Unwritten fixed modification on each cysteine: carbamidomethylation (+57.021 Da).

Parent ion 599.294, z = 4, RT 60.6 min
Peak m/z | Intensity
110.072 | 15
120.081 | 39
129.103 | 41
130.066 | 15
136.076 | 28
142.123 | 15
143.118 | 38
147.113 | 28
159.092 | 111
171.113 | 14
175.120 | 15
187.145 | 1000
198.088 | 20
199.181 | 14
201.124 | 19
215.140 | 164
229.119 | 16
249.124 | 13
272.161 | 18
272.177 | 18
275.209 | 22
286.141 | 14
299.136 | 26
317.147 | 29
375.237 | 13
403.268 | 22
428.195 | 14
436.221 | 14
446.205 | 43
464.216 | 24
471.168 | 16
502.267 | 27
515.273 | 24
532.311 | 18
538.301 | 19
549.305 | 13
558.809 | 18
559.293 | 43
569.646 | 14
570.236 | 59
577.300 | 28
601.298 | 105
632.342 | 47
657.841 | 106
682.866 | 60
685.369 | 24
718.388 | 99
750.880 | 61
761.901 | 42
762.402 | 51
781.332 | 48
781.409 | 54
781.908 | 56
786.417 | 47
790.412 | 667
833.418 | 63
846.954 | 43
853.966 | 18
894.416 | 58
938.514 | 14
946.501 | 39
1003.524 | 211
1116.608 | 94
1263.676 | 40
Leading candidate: SMHDVPNIWLGDDKTFYVTR (confidence 99%)
Theoretical neutral mass: 2393.1474 Da
Precursor neutral mass: 2393.147 Da
Interpreted peaks:
- y_1, 175.120
- y_3, 375.237
- y_4, 538.301
- y_5, 685.369
- y_6, 786.417
- y_8++, 515.273
- y_10++, 601.298
- y_11++, 657.841
- y_12++, 750.880
- b_4, 471.168
- b_5, 570.236
- b_7, 781.332
- b_8, 894.416
- imm. H, 110.072
- imm. F, 120.081
- imm. Y, 136.076
- imm. W, 159.092
Likely co-fragmented peptide: TLGSATFLGLDWEQKK [z=3] - y_1 147.113, b_2 215.140, b_3 272.161, y_2 275.209, y_3 403.268, y_4 532.311, y_5 718.388, y_6 833.418, y_7 946.501, y_8 1003.524, y_9 1116.608, y_10 1263.676

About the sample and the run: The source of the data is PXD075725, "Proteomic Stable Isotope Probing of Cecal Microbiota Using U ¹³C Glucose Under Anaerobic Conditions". Proteomic stable isotope probing was used to identify active members of mouse cecal microbiota that assimilate carbon from glucose. Cecal microbiota were incubated anaerobically in deoxygenated M9 medium with 100% U-13C glucose, and proteins were analysed by metaproteomics to measure 13C incorporation. The sample: organism: mouse cecal microbiota; treatment: 100% U-13C glucose labelling; medium: deoxygenated M9 medium with 0.3 g/L sodium thioglycolate; setting: anaerobic incubation. Enzymatic digestion was performed using trypsin. Mass spectrometer: Orbitrap Fusion Lumos. Fragmentation method: HCD.